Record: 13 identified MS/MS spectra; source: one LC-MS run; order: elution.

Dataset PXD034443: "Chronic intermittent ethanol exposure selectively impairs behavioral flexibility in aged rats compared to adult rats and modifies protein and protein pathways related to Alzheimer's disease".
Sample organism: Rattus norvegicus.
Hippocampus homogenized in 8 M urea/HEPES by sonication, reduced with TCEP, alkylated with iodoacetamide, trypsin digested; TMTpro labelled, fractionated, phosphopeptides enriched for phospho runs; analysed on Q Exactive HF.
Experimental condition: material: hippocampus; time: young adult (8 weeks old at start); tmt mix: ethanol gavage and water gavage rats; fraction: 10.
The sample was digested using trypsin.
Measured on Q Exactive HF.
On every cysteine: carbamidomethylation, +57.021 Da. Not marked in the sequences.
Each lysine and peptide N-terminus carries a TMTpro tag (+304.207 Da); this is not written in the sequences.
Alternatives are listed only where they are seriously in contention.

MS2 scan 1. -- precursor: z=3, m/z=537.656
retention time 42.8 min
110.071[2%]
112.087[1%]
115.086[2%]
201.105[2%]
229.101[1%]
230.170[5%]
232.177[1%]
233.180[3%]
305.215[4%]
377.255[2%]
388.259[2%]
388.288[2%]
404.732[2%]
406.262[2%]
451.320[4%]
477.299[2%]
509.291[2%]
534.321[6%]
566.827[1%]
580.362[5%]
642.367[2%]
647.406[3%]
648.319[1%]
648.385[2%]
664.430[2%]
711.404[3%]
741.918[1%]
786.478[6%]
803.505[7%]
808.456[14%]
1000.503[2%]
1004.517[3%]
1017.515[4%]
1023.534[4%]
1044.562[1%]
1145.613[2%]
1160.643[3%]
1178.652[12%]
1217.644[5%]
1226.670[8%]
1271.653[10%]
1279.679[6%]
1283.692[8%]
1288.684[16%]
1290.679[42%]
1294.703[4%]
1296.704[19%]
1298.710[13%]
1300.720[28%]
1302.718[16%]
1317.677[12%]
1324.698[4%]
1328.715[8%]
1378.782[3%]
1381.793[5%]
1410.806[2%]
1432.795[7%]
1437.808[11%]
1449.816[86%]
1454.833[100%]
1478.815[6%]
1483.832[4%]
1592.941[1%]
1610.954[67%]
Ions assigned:
* 451.320 = y1 +K
* 580.362 = y2 +E
* 711.404 = y3 +M
* 808.456 = y4 +P
* 404.732 = y4 2+
* 406.262 = b1 +T
* 477.299 = b2 +A
* 534.321 = b3 +G
* 647.406 = b4 +L
* 803.505 = b5 +R
* 1160.643 = b8 +PME
* 786.478 = b5-NH3
* 1610.954 = prec
* 112.087 = imm R-NH3
* 305.215 = tag ion
Assignment: TAGLRPMEK
Confidence in the match: probable

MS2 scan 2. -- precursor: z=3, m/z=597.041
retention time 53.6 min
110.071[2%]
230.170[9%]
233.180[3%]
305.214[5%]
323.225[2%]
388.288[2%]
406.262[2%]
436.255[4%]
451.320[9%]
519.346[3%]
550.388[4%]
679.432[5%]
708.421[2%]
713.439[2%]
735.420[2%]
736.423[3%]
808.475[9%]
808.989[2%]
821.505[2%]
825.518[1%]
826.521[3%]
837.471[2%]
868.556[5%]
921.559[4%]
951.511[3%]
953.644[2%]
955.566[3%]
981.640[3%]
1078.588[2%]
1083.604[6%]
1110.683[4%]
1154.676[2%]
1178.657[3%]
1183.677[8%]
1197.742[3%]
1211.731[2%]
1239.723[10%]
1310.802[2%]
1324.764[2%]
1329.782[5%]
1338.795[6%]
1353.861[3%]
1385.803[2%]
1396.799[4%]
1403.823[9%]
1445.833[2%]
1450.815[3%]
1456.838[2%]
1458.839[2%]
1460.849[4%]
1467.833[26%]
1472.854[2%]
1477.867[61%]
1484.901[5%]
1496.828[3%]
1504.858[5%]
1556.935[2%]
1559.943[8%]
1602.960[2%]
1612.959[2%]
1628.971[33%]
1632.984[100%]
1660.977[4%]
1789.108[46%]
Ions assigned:
* 451.320 = y1 +K
* 550.388 = y2 +V
* 679.432 = y3 +E
* 808.475 = y4 +E
* 921.559 = y5 +I
* 1353.861 = y6 +K
* 436.255 = b1 +M
* 868.556 = b2 +K
* 981.640 = b3 +I
* 1110.683 = b4 +E
* 1239.723 = b5 +E
* 1338.795 = b6 +V
* 953.644 = a3
* 1211.731 = a5
* 1310.802 = a6
* 1789.108 = prec
* 305.214 = tag ion
Assignment: MKIEEVK
Confidence in the match: probable

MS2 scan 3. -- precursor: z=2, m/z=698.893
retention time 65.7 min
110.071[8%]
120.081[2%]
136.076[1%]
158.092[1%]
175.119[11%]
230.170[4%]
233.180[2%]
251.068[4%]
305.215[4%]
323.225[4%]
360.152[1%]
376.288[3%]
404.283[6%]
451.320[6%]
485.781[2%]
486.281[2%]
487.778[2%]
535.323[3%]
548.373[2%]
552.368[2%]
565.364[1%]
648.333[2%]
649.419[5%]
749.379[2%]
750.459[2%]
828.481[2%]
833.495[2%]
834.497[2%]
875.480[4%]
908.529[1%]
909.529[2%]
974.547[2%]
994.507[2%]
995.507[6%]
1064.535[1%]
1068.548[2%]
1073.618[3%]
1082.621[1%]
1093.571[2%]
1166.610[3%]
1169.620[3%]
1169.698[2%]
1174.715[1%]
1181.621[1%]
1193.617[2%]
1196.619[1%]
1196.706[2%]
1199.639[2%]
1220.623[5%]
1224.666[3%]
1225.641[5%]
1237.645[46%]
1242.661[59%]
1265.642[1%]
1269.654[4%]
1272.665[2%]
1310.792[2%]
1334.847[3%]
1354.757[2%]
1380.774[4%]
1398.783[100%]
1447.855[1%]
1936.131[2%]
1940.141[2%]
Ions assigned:
* 175.119 = y1 +R
* 648.333 = y6
* 749.379 = y7 +T
* 404.283 = b1 +V
* 535.323 = b2 +M
* 158.092 = y1-NH3
* 360.152 = y3-NH3
* 376.288 = a1
* 305.215 = tag ion
Assignment: VMLTGTLSDR
Confidence in the match: probable

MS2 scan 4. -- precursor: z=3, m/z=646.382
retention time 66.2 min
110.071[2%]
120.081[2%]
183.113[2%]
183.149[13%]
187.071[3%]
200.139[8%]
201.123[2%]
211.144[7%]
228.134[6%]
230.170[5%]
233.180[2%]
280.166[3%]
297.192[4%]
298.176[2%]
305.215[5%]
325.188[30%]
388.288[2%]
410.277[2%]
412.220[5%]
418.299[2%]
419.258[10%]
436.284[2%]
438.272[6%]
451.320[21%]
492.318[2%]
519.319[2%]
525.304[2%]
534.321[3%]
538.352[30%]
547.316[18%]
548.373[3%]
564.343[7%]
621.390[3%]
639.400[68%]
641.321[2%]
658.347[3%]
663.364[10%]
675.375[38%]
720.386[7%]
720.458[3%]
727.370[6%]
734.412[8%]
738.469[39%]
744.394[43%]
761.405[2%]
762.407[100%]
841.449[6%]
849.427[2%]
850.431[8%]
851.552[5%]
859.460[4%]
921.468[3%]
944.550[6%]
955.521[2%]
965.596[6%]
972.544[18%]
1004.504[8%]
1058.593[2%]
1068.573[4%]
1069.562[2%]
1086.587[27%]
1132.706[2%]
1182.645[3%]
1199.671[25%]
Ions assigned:
* 451.320 = y1 +K
* 538.352 = y2 +S
* 639.400 = y3 +T
* 738.469 = y4 +V
* 851.552 = y5 +I
* 965.596 = y6 +N
* 419.258 = b1 +N
* 547.316 = b2 +Q
* 675.375 = b3 +Q
* 762.407 = b4 +S
* 859.460 = b5 +P
* 972.544 = b6 +I
* 1086.587 = b7 +N
* 1199.671 = b8 +I
* 621.390 = y3-H2O
* 720.458 = y4-H2O
* 658.347 = b3-NH3
* 744.394 = b4-H2O
* 841.449 = b5-H2O
* 955.521 = b6-NH3
* 1068.573 = b7-H2O
* 1069.562 = b7-NH3
* 1182.645 = b8-NH3
* 519.319 = a2
* 734.412 = a4
* 944.550 = a6
* 1058.593 = a7
* 183.113 = VT-H2O internal
* 183.149 = PI-CO internal
* 200.139 = IN-CO internal
* 201.123 = VT internal
* 211.144 = PI internal
* 228.134 = IN internal
* 280.166 = SPI-H2O internal
* 298.176 = SPI internal
* 325.188 = PIN internal
* 412.220 = SPIN internal
* 438.272 = PINI internal
* 305.215 = tag ion
Assignment: NQQSPINIVTSK
Confidence in the match: secure

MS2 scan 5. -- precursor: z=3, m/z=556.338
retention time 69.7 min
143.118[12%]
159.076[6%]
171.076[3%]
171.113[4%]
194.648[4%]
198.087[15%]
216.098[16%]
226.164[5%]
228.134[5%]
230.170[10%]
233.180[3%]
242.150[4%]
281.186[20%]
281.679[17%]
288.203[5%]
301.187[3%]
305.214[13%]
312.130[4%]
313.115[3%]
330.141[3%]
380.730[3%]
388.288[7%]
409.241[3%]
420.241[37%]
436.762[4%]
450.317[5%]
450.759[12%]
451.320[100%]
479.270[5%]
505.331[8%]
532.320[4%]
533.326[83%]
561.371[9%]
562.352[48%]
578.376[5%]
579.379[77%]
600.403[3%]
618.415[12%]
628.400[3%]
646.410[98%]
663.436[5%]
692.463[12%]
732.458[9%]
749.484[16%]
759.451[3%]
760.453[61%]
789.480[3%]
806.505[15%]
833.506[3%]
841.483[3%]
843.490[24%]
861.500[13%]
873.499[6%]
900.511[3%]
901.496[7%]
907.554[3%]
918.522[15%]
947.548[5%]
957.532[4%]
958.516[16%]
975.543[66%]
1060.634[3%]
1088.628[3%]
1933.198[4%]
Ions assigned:
* 451.320 = y1 +K
* 226.164 = y1 2+
* 579.379 = y2 +Q
* 692.463 = y3 +L
* 749.484 = y4 +G
* 806.505 = y5 +G
* 907.554 = y6 +T
* 420.241 = b1 +D
* 533.326 = b2 +L
* 646.410 = b3 +L
* 760.453 = b4 +N
* 861.500 = b5 +T
* 918.522 = b6 +G
* 975.543 = b7 +G
* 1088.628 = b8 +L
* 561.371 = y2-H2O
* 562.352 = y2-NH3
* 281.679 = y2-NH3 2+
* 732.458 = y4-NH3
* 789.480 = y5-NH3
* 628.400 = b3-H2O
* 843.490 = b5-H2O
* 900.511 = b6-H2O
* 901.496 = b6-NH3
* 957.532 = b7-H2O
* 958.516 = b7-NH3
* 505.331 = a2
* 618.415 = a3
* 833.506 = a5
* 947.548 = a7
* 1060.634 = a8
* 143.118 = GL-CO internal
* 159.076 = TG internal
* 171.113 = GL internal
* 198.087 = NT-H2O internal
* 216.098 = NT internal
* 228.134 = LN internal
* 242.150 = LQ internal
* 330.141 = NTGG internal
* 305.214 = tag ion
Assignment: DLLNTGGLQK
Confidence in the match: secure

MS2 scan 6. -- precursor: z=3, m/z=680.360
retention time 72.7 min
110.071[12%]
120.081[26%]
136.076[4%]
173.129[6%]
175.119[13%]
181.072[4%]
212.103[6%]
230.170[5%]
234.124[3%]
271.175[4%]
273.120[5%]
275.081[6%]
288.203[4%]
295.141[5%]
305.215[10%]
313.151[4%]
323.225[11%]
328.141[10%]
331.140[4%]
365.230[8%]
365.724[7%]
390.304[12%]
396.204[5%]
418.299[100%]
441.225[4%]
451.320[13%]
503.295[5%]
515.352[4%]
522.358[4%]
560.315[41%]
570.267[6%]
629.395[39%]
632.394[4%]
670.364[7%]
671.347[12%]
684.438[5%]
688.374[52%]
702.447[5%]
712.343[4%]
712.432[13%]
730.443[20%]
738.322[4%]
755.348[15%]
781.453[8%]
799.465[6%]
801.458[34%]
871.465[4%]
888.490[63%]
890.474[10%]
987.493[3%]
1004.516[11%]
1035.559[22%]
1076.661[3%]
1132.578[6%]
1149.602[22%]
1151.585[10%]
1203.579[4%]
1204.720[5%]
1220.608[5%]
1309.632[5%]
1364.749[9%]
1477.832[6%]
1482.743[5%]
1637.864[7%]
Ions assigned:
* 175.119 = y1 +R
* 288.203 = y2 +L
* 503.295 = y4 +SQ
* 560.315 = y5 +G
* 688.374 = y6 +Q
* 801.458 = y7 +I
* 888.490 = y8 +S
* 1035.559 = y9 +F
* 1149.602 = y10 +N
* 1309.632 = y11 +C
* 418.299 = b1 +L
* 515.352 = b2 +P
* 629.395 = b3 +N
* 730.443 = b4 +T
* 890.474 = b5 +C
* 1004.516 = b6 +N
* 1151.585 = b7 +F
* 271.175 = y2-NH3
* 670.364 = y6-H2O
* 671.347 = y6-NH3
* 871.465 = y8-NH3
* 1132.578 = y10-NH3
* 712.432 = b4-H2O
* 987.493 = b6-NH3
* 1220.608 = b8-H2O
* 390.304 = a1
* 702.447 = a4
* 212.103 = PN internal
* 273.120 = QGS internal
* 275.081 = CN internal
* 295.141 = PNT-H2O internal
* 313.151 = PNT internal
* 120.081 = imm F
* 305.215 = tag ion
Assignment: LPNTCNFSIQGSQLR
Confidence in the match: secure

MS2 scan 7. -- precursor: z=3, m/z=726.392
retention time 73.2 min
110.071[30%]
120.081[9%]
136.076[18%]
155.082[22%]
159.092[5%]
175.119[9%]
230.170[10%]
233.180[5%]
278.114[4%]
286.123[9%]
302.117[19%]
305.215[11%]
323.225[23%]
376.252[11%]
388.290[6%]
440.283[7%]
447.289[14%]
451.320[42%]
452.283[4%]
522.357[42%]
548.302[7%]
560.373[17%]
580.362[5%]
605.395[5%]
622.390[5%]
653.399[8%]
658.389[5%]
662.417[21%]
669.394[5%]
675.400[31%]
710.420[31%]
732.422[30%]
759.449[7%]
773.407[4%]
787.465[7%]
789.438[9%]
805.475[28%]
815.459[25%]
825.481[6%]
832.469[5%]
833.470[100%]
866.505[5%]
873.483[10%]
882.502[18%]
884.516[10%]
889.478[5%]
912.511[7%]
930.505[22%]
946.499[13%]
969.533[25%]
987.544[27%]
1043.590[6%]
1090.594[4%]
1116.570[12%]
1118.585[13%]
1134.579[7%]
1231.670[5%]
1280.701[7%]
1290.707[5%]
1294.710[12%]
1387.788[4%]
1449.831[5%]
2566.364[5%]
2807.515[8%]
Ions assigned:
* 451.320 = y1 +K
* 522.357 = y2 +A
* 653.399 = y3 +M
* 710.420 = y4 +G
* 873.483 = y5 +Y
* 1043.590 = y7 +IG
* 376.252 = b1 +A
* 447.289 = b2 +A
* 560.373 = b3 +L
* 675.400 = b4 +D
* 732.422 = b5 +G
* 833.470 = b6 +T
* 987.544 = b8 +PG
* 1134.579 = b9 +M(ox)
* 1280.701 = y10-CH4SO
* 815.459 = b6-H2O
* 912.511 = b7-H2O
* 969.533 = b8-H2O
* 1116.570 = b9-H2O
* 805.475 = a6
* 155.082 = PG internal
* 278.114 = GYG internal
* 302.117 = PGM(ox) internal
* 136.076 = imm Y
* 305.215 = tag ion
Assignment: AALDGTPGM(ox)IGYGMAK
Confidence in the match: secure

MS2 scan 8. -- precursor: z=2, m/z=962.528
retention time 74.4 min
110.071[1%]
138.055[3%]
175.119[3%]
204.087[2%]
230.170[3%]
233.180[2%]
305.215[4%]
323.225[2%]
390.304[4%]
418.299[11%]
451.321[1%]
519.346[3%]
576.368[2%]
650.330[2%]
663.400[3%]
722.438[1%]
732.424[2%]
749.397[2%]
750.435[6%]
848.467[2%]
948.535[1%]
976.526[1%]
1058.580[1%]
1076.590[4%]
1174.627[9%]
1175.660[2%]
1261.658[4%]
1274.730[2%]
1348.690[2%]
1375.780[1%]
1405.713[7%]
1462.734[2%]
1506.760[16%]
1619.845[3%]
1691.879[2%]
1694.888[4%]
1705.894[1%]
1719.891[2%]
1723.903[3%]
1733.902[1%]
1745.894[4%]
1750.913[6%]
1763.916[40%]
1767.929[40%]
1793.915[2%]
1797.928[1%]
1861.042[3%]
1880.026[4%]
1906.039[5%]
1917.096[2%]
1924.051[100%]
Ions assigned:
* 175.119 = y1 +R
* 650.330 = y5
* 749.397 = y6 +V
* 848.467 = y7 +V
* 976.526 = y8 +Q
* 1174.627 = y10 +PT
* 1261.658 = y11 +S
* 1348.690 = y12 +S
* 1405.713 = y13 +G
* 1506.760 = y14 +T
* 418.299 = b1 +L
* 519.346 = b2 +T
* 576.368 = b3 +G
* 663.400 = b4 +S
* 750.435 = b5 +S
* 948.535 = b7 +PT
* 1076.590 = b8 +Q
* 1175.660 = b9 +V
* 1274.730 = b10 +V
* 1375.780 = b11 +T
* 732.424 = b5-H2O
* 1058.580 = b8-H2O
* 390.304 = a1
* 722.438 = a5
* 1924.051 = prec
* 305.215 = tag ion
Assignment: LTGSSPTQVVTCLTR
Confidence in the match: secure

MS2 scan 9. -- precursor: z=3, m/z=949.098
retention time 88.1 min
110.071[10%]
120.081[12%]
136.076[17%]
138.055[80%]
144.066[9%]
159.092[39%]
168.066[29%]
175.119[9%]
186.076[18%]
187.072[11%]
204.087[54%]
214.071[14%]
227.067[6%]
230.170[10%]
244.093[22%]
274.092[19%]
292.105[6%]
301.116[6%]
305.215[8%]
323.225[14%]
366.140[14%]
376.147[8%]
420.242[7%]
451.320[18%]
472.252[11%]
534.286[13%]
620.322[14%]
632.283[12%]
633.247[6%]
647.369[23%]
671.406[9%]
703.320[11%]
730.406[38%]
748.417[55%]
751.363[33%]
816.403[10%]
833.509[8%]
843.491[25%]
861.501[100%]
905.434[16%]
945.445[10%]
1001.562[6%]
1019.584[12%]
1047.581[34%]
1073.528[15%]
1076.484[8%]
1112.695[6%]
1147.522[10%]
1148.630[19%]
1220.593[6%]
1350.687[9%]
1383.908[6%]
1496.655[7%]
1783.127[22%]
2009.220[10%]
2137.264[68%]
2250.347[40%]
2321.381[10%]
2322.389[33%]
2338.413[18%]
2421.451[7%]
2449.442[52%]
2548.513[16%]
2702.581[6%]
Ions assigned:
* 175.119 = y1 +R
* 472.252 = y4 +PAE
* 632.283 = y5 +C
* 703.320 = y6 +A
* 816.403 = y7 +L
* 945.445 = y8 +E
* 1076.484 = y9 +M
* 1147.522 = y10 +A
* 1496.655 = y13 +GYE
* 620.322 = b3 +AED
* 751.363 = b4 +M
* 905.434 = b6 +PG
* 1073.528 = b8 +PA
* 1220.593 = b9 +F
* 120.081 = imm F
* 136.076 = imm Y
* 305.215 = tag ion
Assignment: AEDMPGPAFEGYEAMELACPAER
Confidence in the match: secure

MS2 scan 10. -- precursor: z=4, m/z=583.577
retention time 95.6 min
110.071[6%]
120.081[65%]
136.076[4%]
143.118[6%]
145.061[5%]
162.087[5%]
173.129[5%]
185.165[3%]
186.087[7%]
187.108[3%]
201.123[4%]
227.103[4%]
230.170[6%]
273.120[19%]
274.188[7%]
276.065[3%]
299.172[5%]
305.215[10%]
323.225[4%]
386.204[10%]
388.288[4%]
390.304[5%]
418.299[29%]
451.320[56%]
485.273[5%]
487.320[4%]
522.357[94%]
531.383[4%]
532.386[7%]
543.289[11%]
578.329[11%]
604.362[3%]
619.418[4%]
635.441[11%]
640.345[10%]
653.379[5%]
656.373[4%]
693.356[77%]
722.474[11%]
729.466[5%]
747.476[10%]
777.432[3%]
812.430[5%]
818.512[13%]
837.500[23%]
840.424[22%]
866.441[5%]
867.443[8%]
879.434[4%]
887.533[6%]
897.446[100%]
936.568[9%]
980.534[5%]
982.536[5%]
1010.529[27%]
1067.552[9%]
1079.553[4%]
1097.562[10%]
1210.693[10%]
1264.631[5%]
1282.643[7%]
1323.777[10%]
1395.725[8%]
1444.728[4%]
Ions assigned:
* 451.320 = y1 +K
* 522.357 = y2 +A
* 635.441 = y3 +I
* 722.474 = y4 +S
* 837.500 = y5 +D
* 936.568 = y6 +V
* 418.299 = b1 +L
* 578.329 = b2 +C
* 693.356 = b3 +D
* 840.424 = b4 +F
* 897.446 = b5 +G
* 1010.529 = b6 +I
* 1097.562 = b7 +S
* 1282.643 = b9 +GQ
* 1395.725 = b10 +L
* 879.434 = b5-H2O
* 1079.553 = b7-H2O
* 1264.631 = b9-H2O
* 390.304 = a1
* 812.430 = a4
* 982.536 = a6
* 145.061 = SG internal
* 173.129 = IS-CO internal
* 186.087 = GQ internal
* 201.123 = IS internal
* 273.120 = SGQ internal
* 276.065 = CD internal
* 299.172 = GQL internal
* 386.204 = ISGQ internal
* 120.081 = imm F
* 305.215 = tag ion
Assignment: LCDFGISGQLVDSIAK
Confidence in the match: secure

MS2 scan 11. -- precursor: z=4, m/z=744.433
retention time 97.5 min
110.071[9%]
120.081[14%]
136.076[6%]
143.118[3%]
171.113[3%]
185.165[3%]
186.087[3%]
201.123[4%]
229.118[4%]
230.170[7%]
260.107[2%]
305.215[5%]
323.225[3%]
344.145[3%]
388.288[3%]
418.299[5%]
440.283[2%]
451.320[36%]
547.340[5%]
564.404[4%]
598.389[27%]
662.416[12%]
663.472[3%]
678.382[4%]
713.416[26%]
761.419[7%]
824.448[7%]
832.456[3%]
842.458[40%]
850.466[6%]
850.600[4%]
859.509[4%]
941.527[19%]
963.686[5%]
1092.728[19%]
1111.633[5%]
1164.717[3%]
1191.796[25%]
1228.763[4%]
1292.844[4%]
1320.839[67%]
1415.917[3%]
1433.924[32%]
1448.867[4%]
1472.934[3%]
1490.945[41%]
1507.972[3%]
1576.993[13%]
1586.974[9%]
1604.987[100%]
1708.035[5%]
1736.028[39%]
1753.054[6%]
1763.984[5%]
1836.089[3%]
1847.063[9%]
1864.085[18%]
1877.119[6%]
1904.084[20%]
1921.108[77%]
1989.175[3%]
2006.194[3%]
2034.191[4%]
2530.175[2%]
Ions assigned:
* 451.320 = y1 +K
* 598.389 = y2 +F
* 713.416 = y3 +D
* 842.458 = y4 +E
* 941.527 = y5 +V
* 1111.633 = y7 +GL
* 418.299 = b1 +L
* 850.600 = b2 +K
* 963.686 = b3 +L
* 1092.728 = b4 +E
* 1191.796 = b5 +V
* 1320.839 = b6 +E
* 1433.924 = b7 +L
* 1490.945 = b8 +G
* 1604.987 = b9 +N
* 1736.028 = b10 +M
* 1864.085 = b11 +Q
* 1921.108 = b12 +G
* 2034.191 = b13 +L
* 824.448 = y4-H2O
* 1415.917 = b7-H2O
* 1472.934 = b8-H2O
* 1586.974 = b9-H2O
* 859.509 = b10-H2O 2+
* 1847.063 = b11-NH3
* 1904.084 = b12-NH3
* 1292.844 = a6
* 1576.993 = a9
* 1708.035 = a10
* 1836.089 = a11
* 2006.194 = a13
* 143.118 = LG-CO internal
* 171.113 = LG internal
* 186.087 = QG internal
* 201.123 = EV-CO internal
* 229.118 = EV internal
* 260.107 = MQ internal
* 344.145 = VED internal
* 120.081 = imm F
* 305.215 = tag ion
Assignment: LKLEVELGNMQGLVEDFK
Confidence in the match: secure

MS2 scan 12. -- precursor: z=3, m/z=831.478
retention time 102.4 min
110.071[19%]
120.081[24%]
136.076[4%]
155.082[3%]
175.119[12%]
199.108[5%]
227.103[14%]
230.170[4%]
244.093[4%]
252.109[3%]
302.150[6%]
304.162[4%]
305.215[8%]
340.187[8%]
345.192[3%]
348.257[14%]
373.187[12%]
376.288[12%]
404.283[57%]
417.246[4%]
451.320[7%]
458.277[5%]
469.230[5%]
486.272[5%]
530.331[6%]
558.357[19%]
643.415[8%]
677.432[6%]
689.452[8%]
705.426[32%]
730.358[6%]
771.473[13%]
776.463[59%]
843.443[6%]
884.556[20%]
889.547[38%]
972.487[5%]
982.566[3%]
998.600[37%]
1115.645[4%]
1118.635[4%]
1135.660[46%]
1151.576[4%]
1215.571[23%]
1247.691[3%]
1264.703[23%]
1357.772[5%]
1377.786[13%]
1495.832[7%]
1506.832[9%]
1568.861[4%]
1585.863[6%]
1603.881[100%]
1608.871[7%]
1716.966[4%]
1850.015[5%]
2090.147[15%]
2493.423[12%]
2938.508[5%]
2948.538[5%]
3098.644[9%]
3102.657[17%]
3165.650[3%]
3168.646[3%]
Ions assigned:
* 175.119 = y1 +R
* 304.162 = y2 +E
* 417.246 = y3 +I
* 530.331 = y4 +L
* 643.415 = y5 +L
* 771.473 = y6 +Q
* 884.556 = y7 +L
* 998.600 = y8 +N
* 1135.660 = y9 +H
* 1264.703 = y10 +E
* 1377.786 = y11 +L
* 1506.832 = y12 +E
* 1603.881 = y13 +P
* 1716.966 = y14 +L
* 404.283 = b1 +V
* 558.357 = b3 +PG
* 705.426 = b4 +F
* 776.463 = b5 +A
* 889.547 = b6 +L
* 1115.645 = b8 +PE
* 1357.772 = b10 +LE
* 1608.871 = b12 +HN
* 1850.015 = b14 +LQ
* 1118.635 = y9-NH3
* 1585.863 = y13-H2O
* 376.288 = a1
* 677.432 = a4
* 155.082 = PG internal
* 199.108 = PE-CO internal
* 227.103 = PE internal
* 252.109 = HN internal
* 302.150 = PGF internal
* 340.187 = LPE internal
* 373.187 = PGFA internal
* 469.230 = PELE internal
* 486.272 = PGFAL internal
* 110.071 = imm H
* 120.081 = imm F
* 305.215 = tag ion
Assignment: VPGFALPELEHNLQLLIER
Confidence in the match: secure

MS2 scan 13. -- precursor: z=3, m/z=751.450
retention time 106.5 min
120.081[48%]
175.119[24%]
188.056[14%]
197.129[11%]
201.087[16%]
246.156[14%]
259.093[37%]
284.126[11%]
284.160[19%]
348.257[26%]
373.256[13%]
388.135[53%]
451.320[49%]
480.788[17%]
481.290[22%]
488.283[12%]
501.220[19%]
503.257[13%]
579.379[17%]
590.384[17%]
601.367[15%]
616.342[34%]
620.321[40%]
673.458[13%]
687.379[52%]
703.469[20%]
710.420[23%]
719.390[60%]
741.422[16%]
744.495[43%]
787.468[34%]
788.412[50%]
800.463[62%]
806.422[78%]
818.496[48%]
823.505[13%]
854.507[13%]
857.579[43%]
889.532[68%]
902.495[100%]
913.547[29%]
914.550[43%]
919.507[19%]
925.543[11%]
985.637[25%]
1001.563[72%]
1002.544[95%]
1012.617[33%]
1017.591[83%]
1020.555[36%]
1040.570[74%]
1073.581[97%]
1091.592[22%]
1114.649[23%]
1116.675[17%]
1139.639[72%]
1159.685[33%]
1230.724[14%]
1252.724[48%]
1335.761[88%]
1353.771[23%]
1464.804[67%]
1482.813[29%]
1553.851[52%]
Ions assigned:
* 451.320 = y1 +K
* 579.379 = y2 +Q
* 710.420 = y3 +M
* 823.505 = y4 +L
* 673.458 = b4
* 744.495 = b5 +A
* 857.579 = b6 +L
* 985.637 = b7 +Q
* 1116.675 = b8 +M
Assignment: IVVGALQMAEILMQK
Confidence in the match: probable